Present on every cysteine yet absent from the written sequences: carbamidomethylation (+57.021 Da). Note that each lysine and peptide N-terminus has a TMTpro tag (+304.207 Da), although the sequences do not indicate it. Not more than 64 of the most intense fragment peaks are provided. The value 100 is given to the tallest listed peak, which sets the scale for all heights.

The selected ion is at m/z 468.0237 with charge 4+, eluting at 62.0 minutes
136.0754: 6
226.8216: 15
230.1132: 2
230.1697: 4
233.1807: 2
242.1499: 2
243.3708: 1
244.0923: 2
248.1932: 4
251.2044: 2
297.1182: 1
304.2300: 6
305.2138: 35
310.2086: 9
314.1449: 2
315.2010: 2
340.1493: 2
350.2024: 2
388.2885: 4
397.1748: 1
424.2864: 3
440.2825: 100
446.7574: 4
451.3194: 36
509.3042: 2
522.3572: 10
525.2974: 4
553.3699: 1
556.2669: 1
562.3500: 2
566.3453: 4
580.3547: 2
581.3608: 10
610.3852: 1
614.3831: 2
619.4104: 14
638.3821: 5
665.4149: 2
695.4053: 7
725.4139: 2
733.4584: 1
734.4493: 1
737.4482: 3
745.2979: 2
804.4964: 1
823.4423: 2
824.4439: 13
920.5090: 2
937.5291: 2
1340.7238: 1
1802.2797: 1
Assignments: 440.2825: a1, 451.3194: y1, 305.2138: cleaved tag, 619.4104: y3, 824.4439: b4, 522.3572: y2, 581.3608: b2, 310.2086: y3++, 695.4053: b3, 136.0754: immonium Y, 314.1449: int QAN, 242.1499: int LQ, 937.5291: b5, 920.5090: b5-NH3, 244.0923: int NE, 553.3699: a2, 804.4964: y5, 733.4584: y4
Match: YINELQANPAK
Match confidence: 0.99
Modified residues: only the fixed ones
Formula: C72[13C]14H139N17[15N]4O24
Calculated mass: 1868.0653 Da
Share of listed intensity explained: 73%
Backbone bonds with an ion: 9 of 10
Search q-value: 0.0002

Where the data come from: The proteins had been digested by trypsin. Instrument used: Orbitrap Fusion Lumos.